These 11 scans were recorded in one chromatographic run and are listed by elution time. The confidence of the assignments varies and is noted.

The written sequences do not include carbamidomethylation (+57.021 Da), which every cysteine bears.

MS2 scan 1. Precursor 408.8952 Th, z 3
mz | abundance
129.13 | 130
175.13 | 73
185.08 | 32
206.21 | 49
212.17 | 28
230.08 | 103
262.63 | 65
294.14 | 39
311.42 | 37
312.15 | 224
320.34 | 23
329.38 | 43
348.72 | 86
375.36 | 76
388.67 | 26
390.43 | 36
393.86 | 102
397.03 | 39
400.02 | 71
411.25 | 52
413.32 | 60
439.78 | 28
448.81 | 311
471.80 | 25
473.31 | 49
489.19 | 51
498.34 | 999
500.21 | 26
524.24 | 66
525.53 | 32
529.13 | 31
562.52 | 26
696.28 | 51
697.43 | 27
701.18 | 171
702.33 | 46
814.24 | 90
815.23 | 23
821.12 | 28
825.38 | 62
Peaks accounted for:
y1: 175.13
b2-H2O: 212.17
b2: 230.08
y2: 312.15
y5++: 320.34
y6++: 348.72
y3: 411.25
y7++: 413.32
y8++: 448.81
y9++: 498.34
y4: 524.24
b5: 529.13
y10++: 562.52
y6: 696.28
y6 13C: 697.43
b7: 701.18
b7 13C: 702.33
b8: 814.24
b8 13C: 815.23
y7: 825.38
Putative IDs:
* TKVAEGDIVHR: 0.99
Elemental formula: C52H89N17O17

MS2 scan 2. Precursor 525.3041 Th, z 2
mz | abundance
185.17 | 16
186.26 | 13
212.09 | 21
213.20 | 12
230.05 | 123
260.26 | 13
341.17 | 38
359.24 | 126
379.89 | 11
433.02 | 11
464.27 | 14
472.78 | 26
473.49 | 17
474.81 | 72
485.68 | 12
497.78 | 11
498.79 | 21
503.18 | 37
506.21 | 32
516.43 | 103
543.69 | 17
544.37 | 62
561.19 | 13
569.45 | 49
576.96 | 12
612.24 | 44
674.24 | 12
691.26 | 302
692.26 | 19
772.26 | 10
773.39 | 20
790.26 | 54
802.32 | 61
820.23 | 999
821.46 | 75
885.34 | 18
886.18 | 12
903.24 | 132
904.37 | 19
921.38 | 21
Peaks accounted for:
b2-H2O: 212.09
b2: 230.05
y3 or b3: 359.24
y8++: 474.81
b4: 506.21
parent-H2O++: 516.43
y5: 544.37
y6 or b6: 691.26
b7: 790.26
y7-H2O: 802.32
y7: 820.23
b8: 903.24
b8 13C: 904.37
Putative IDs:
* TKEFANVLK: 0.99
Elemental formula: C48H80N12O14

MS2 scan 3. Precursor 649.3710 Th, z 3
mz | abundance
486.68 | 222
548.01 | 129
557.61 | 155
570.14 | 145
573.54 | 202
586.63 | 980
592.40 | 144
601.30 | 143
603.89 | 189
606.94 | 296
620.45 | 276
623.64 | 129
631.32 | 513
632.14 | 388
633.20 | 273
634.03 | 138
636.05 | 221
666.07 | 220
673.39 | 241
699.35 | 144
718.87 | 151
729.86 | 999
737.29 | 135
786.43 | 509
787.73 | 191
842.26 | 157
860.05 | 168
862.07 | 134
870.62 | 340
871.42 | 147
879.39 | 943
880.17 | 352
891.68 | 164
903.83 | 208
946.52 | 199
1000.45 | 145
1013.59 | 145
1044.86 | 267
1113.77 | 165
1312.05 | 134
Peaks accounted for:
b11++: 557.61
y16+++: 586.63
b6: 601.30
y17+++: 620.45
y11-H2O++: 636.05
y12++: 673.39
y13++: 729.86
b8 or y14++: 786.43
y16-H2O++: 870.62
y16++: 879.39
b17-H2O++: 891.68
y8: 946.52
b10: 1000.45
Putative IDs:
* STGEIIGKDVNLPKALYK: 0.90
Elemental formula: C88H148N22O27

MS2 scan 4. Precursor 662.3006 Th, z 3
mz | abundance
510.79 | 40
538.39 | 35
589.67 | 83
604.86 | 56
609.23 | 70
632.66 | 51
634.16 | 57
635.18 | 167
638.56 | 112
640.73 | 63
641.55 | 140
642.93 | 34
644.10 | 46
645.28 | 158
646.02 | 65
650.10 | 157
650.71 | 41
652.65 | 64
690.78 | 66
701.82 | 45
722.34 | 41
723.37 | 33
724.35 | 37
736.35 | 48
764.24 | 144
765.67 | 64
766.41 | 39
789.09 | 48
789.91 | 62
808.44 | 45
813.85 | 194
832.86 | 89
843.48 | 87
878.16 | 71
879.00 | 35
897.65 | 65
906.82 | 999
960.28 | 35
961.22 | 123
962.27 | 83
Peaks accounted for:
y10++: 589.67
y12++: 690.78
y6: 736.35
y13++: 764.24
y14++: 813.85
y16++: 906.82
Putative IDs:
* ATGEVM(+15.99)AMGHTFEESMLK: 0.85
Elemental formula: C83H133N21O29S3

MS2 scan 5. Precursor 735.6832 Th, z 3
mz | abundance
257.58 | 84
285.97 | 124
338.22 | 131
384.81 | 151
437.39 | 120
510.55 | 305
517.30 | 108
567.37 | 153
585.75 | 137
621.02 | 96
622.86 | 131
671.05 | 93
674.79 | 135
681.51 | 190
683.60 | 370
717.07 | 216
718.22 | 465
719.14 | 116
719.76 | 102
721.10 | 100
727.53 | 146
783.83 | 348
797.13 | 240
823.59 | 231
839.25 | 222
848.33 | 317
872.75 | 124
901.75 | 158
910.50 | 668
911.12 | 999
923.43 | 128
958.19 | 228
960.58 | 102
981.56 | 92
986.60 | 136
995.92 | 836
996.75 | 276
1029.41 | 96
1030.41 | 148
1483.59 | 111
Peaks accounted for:
b3: 285.97
y2: 338.22
y6++: 384.81
y4: 510.55
a6: 567.37
b13-H2O++: 674.79
b13++: 683.60
b14++: 719.76
b15++: 783.83
y7: 839.25
b16++: 848.33
y8: 910.50
y16++: 911.12
y17++ or b9-H2O: 960.58
y9: 981.56
y18++: 995.92
Putative IDs:
* TLAVPIVHM(+15.99)MDAAAEEGDYR: 0.55
* TLAVPIVHMM(+15.99)DAAAEEGDYR: 0.40

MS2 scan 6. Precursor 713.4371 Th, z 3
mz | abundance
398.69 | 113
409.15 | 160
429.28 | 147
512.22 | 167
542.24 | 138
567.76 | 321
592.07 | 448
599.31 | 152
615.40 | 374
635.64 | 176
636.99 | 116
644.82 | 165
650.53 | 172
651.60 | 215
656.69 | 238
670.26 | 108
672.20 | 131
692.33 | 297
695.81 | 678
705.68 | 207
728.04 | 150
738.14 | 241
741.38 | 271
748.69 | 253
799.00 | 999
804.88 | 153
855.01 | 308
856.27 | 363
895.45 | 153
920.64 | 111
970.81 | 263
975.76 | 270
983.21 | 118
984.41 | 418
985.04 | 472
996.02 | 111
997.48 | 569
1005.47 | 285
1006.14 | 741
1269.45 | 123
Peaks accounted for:
b4: 429.28
b5: 542.24
y11++: 592.07
y12++ or b12++: 635.64
y13++: 692.33
y14++: 748.69
y15++: 799.00
y18-H2O++: 975.76
y18++: 985.04
y9: 997.48
Putative IDs:
* AVEELTLISGQKPVITLAKK: 0.90
Elemental formula: C97H172N24O29

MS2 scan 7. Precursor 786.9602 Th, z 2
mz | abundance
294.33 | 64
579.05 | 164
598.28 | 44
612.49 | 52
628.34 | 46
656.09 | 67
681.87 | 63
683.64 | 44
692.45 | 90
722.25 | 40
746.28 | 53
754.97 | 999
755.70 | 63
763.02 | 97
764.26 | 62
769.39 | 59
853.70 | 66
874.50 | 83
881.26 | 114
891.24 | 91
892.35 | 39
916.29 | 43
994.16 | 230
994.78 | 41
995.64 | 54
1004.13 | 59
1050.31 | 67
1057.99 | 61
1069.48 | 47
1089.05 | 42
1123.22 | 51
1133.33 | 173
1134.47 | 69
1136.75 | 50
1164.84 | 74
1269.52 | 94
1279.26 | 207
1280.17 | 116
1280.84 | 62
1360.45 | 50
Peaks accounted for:
y5: 579.05
y6: 692.45
y7-NH3: 746.28
y7: 763.02
b8: 881.26
y8: 891.24
y8 13C: 892.35
b9: 994.16
y10: 1133.33
y10 13C: 1134.47
y12: 1360.45
Putative IDs:
* VLVKELQALGLDM(+15.99)K: 0.99
Elemental formula: C70H125N17O21S

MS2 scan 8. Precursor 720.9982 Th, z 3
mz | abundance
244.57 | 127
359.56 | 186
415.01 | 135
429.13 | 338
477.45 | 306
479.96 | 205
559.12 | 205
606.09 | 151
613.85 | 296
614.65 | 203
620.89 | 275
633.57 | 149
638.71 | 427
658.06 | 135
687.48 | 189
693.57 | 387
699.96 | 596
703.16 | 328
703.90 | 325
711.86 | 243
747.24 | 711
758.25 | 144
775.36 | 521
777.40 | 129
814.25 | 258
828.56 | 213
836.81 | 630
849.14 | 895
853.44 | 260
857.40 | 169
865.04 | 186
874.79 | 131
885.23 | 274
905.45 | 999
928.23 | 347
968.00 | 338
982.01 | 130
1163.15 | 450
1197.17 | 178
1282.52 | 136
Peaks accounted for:
y11++: 613.85
b12++: 638.71
y14++ or b14++: 747.24
b16++: 849.14
y8: 885.23
y17++: 905.45
Putative IDs:
* GFM(+15.99)VGCPVAVELGCGFAM(+15.99)AR: 0.90
Elemental formula: C92H145N25O27S4

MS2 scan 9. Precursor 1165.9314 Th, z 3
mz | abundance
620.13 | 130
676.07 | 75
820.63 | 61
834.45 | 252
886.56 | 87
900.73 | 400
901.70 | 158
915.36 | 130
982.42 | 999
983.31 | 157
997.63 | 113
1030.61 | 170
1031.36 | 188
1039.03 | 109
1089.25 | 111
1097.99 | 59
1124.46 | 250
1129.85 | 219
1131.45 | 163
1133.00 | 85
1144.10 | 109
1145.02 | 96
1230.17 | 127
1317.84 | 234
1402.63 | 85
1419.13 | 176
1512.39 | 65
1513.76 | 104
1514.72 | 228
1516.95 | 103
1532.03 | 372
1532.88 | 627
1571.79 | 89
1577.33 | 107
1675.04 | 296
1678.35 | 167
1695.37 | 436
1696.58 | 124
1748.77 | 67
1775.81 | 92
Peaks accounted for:
y5: 620.13
b6-NH3: 676.07
y17++: 900.73
y8: 915.36
y18++: 982.42
y9 or y19-NH3++: 1030.61
y19++: 1039.03
y20++: 1089.25
b21-H2O++: 1124.46
y10: 1131.45
b13-NH3 or y26++: 1402.63
b28++: 1512.39
b14-H2O: 1514.72
b14: 1532.88
b31++: 1675.04
b15: 1695.37
Putative IDs:
* LTSYLDNGLNQVTLYPSDDGVVTDPVVM(+15.99)QVVK: 0.90
Elemental formula: C154H247N37O53S

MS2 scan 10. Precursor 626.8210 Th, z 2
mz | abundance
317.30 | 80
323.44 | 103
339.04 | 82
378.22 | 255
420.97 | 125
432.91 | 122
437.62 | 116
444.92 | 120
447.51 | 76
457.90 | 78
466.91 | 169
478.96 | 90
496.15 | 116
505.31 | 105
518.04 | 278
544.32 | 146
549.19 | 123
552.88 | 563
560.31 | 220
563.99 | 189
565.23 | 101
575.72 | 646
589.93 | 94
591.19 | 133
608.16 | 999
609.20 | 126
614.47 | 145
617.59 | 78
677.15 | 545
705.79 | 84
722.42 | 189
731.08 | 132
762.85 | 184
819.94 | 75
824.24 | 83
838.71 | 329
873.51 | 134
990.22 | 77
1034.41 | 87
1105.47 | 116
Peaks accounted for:
y4: 432.91
parent-H2O++: 617.59
y6: 677.15
y7: 824.24
y9-H2O: 990.22
b9: 1034.41
b10: 1105.47
Putative IDs:
* IMALM(+15.99)PFTLAE: 0.60
* IM(+15.99)ALMPFTLAE: 0.30

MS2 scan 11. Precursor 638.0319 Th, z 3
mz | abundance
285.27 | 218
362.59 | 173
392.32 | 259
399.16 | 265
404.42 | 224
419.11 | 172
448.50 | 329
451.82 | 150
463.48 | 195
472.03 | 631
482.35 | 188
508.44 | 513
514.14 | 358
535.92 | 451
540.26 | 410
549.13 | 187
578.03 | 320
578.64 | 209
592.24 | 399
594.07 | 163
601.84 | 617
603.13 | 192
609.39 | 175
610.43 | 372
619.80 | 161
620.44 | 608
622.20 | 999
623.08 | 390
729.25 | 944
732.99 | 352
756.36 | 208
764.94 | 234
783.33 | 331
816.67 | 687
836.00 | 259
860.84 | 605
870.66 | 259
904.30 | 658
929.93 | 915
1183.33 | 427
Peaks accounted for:
b8++: 392.32
b11++: 549.13
y7: 729.25
b15++: 732.99
y15++: 756.36
b8: 783.33
y8: 816.67
Putative IDs:
* SSILPTIALSISPLADSAR: 0.90
Elemental formula: C84H146N22O28

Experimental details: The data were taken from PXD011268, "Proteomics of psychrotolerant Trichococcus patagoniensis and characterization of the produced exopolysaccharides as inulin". In terms of species, the sample is from Trichococcus patagoniensis. The study examines cold adaptation in the psychrotolerant bacterium Trichococcus patagoniensis, which grows best at 30 °C but can grow below 0 °C and produces exopolysaccharide in the cold. Proteomes of cells grown at 0 °C and 30 °C were compared in quadruplicate cultures. Each sample was split into 4 gel slices, and the exopolysaccharide was characterised. Conditions of this sample: strain: DSM 18806T; material: cells; treatment: growth at 30 °C; extract: French press lysate, in-gel tryptic digest; fraction: gel slice d. Proteins were subjected to digestion with trypsin. Recorded with CID fragmentation (instrument: LTQ Orbitrap). Fragment masses are of low resolution, good to about 0.5 m/z.